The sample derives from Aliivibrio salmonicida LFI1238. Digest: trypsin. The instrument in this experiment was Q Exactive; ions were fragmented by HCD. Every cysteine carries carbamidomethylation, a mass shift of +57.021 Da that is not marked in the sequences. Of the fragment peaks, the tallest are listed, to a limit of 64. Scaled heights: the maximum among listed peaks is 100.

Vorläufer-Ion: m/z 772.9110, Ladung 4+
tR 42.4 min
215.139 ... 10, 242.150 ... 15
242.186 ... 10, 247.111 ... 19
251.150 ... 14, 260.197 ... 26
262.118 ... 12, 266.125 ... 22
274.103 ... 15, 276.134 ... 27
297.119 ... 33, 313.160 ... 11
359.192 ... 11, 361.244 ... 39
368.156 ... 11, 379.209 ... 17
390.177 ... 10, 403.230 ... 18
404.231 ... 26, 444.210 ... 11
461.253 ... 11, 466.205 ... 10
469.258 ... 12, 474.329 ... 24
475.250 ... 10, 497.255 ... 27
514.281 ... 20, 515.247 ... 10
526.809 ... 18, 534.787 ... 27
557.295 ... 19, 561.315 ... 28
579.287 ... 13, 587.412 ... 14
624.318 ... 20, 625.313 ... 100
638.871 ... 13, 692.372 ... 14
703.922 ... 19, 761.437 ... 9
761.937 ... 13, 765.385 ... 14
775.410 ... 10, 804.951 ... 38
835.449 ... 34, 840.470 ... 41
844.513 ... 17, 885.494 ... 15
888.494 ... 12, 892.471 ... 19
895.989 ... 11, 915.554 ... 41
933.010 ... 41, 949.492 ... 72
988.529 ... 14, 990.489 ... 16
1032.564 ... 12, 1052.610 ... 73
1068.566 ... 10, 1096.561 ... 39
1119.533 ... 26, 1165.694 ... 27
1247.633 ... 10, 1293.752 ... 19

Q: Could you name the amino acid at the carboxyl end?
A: The residue is lysine (K).

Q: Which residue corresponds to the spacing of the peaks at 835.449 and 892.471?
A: With a residue mass of 57.021, glycine (G) matches the gap of 57.022.

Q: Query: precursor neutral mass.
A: 3087.615 Da, found by subtracting 1.00728 from the m/z and multiplying the difference by 4.

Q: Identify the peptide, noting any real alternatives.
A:
1. VM[+15.9949]IHQPLGGFQGQASDIQIHAQEILTIK	secure

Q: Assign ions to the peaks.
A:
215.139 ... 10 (int. LT), 242.150 ... 15 (int. IQ)
242.186 ... 10 (y2-H2O+), 247.111 ... 19 (b2+)
251.150 ... 14 (int. IH), 260.197 ... 26 (y2+)
262.118 ... 12 (int. GGF), 266.125 ... 22 (int. HQ)
274.103 ... 15 (int. ASD), 276.134 ... 27 (int. FQ)
297.119 ... 33 (n/a), 313.160 ... 11 (b5++)
359.192 ... 11 (n/a), 361.244 ... 39 (y3+)
368.156 ... 11 (n/a), 379.209 ... 17 (int. IHQ)
390.177 ... 10 (int. GGFQ), 403.230 ... 18 (n/a)
404.231 ... 26 (n/a), 444.210 ... 11 (int. SDIQ)
461.253 ... 11 (n/a), 466.205 ... 10 (int. HAQE)
469.258 ... 12 (a4+), 474.329 ... 24 (y4+)
475.250 ... 10 (b9++), 497.255 ... 27 (b4+)
514.281 ... 20 (n/a), 515.247 ... 10 (n/a)
526.809 ... 18 (y9++), 534.787 ... 27 (n/a)
557.295 ... 19 (n/a), 561.315 ... 28 (b5-CH4SO+)
579.287 ... 13 (n/a), 587.412 ... 14 (y5+)
624.318 ... 20 (n/a), 625.313 ... 100 (b5+)
638.871 ... 13 (y11-NH3++), 692.372 ... 14 (n/a)
703.922 ... 19 (y12++), 761.437 ... 9 (y13++)
761.937 ... 13 (y13++ isotope), 765.385 ... 14 (n/a)
775.410 ... 10 (n/a), 804.951 ... 38 (y14++)
835.449 ... 34 (b7+), 840.470 ... 41 (y15++)
844.513 ... 17 (y7+), 885.494 ... 15 (b9-CH4SO+)
888.494 ... 12 (n/a), 892.471 ... 19 (b8+)
895.989 ... 11 (y16-NH3++), 915.554 ... 41 (y8+)
933.010 ... 41 (y17++), 949.492 ... 72 (b9+)
988.529 ... 14 (y18-NH3++), 990.489 ... 16 (n/a)
1032.564 ... 12 (b10-CH4SO+), 1052.610 ... 73 (y9+)
1068.566 ... 10 (a10+), 1096.561 ... 39 (b10+)
1119.533 ... 26 (n/a), 1165.694 ... 27 (y10+)
1247.633 ... 10 (n/a), 1293.752 ... 19 (y11+)

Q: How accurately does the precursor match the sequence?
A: Taking 772.9117 as the calculated m/z, the error equals -0.9 ppm.